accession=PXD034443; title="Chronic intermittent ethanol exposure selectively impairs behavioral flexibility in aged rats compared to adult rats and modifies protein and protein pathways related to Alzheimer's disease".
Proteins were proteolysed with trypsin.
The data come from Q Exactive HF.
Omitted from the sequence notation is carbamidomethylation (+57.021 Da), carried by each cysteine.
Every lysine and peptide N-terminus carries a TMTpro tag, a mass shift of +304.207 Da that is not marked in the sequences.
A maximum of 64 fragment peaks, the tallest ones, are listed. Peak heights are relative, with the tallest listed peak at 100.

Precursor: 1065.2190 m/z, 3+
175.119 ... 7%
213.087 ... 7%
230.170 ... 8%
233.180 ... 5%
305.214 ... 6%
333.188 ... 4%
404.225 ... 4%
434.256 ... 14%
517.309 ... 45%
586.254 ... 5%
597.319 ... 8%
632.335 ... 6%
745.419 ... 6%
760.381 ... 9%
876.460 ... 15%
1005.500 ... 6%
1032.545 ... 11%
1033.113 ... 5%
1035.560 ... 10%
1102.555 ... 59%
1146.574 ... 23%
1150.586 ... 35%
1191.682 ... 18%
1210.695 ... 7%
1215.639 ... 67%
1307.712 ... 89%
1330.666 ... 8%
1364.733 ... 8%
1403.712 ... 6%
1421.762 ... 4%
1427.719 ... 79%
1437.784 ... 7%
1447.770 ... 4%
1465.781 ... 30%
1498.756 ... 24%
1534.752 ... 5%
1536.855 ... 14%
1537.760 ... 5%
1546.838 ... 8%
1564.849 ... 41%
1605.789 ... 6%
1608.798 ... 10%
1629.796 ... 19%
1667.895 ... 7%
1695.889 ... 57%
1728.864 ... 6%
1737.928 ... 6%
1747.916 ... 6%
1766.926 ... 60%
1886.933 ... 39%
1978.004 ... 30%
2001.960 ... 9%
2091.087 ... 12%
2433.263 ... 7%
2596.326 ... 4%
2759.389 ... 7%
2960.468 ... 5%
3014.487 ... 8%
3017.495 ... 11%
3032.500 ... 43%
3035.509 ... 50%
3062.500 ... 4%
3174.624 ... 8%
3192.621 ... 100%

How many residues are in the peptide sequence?
Peptide length = 23 residues.

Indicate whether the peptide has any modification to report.
Yes, the peptide carries deamidation on N5.

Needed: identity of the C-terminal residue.
R, that is, arginine.

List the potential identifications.
EYYKN[Deamidated]GTVMAPDLPEMLDLAGTR 99%

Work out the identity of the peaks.
175.12,y1 +R
333.19,y3 +GT
404.23,y4 +A
517.31,y5 +L
632.34,y6 +D
745.42,y7 +L
876.46,y8 +M
1005.50,y9 +E
1102.56,y10 +P
1215.64,y11 +L
1330.67,y12 +D
1427.72,y13 +P
1498.76,y14 +A
1629.80,y15 +M
1728.86,y16 +V
1886.93,y18 +GT
2001.96,y19 +N[Deamidated]
434.26,b1 +E
597.32,b2 +Y
760.38,b3 +Y
1307.71,b5 +KN[Deamidated]
1364.73,b6 +G
1465.78,b7 +T
1564.85,b8 +V
1695.89,b9 +M
1766.93,b10 +A
1447.77,b7-H2O
1546.84,b8-H2O
1150.59,b15-H2O(2+)
1437.78,a7
1536.86,a8
1667.90,a9
213.09,internal PD
586.25,internal PEMLD
305.21,cleaved tag

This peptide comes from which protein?
Microtubule-associated protein 2 (Map2, P15146), residues 798 to 820.